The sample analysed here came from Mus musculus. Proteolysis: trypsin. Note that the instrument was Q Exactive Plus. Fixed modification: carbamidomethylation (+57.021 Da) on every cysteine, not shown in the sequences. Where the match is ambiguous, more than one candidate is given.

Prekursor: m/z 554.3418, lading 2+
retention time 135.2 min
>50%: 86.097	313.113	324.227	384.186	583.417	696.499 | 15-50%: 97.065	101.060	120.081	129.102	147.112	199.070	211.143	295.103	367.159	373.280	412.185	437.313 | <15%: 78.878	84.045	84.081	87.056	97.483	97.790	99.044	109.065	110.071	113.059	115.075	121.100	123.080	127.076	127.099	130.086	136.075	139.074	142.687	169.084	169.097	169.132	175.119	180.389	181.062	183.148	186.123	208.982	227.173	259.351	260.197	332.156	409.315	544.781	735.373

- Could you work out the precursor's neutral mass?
  By the relation M = (m/z − 1.00728) × 2, M is 1106.669 Da.

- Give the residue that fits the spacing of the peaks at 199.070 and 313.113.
  Gap of 114.043 observed, consistent with residue mass 114.043 for asparagine (N).

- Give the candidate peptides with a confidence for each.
  [-17.0265]-QSNVLPIIIK (prob. 99%)

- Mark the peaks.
  84.045 a1, 84.081 imm K-NH3, 86.097 imm L/I, 87.056 imm N, 129.102 y1-H2O, 130.086 y1-NH3, 147.112 y1, 181.062 b2-H2O, 183.148 LP-CO internal, 199.070 b2, 211.143 LP internal, 227.173 II internal, 260.197 y2, 295.103 b3-H2O, 313.113 b3, 324.227 LPI internal, 373.280 y3, 384.186 a4, 412.185 b4, 437.313 LPII internal, 583.417 y5, 696.499 y6

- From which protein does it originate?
  Translation initiation factor IF-2, mitochondrial (Mtif2, Q91YJ5), residues 512 to 521.

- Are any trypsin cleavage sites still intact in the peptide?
  It has none.